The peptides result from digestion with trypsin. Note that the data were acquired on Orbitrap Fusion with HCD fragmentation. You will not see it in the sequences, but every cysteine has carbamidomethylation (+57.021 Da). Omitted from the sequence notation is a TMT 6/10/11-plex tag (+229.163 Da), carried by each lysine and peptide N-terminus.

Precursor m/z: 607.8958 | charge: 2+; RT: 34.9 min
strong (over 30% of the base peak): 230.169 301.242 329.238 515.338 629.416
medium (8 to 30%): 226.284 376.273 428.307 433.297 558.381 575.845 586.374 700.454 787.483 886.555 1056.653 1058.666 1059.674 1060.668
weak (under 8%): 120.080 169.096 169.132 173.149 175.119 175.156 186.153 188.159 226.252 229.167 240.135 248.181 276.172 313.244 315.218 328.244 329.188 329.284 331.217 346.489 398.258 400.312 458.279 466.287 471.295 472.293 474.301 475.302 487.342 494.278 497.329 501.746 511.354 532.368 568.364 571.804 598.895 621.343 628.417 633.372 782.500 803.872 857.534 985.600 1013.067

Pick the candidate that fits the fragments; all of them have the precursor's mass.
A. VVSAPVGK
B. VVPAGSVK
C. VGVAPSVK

The peptide is VVSAPVGK (A). Matched b and y ions by option: 12 for A, 5 for B and 3 for C.

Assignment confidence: secure, 99%
Annotated peaks: int AP = 169.096, intact tag = 230.169, a1 = 301.242, b1 = 329.238, y1 = 376.273, a2 = 400.312, b2 = 428.307, y2 = 433.297, a3 = 487.342, b3-H2O = 497.329, b3 = 515.338, y3 = 532.368, a4 = 558.381, b4-H2O = 568.364, b4 = 586.374, p-H2O++ = 598.895, y4 = 629.416, y5 = 700.454, b6 = 782.500, y6 = 787.483, y7 = 886.555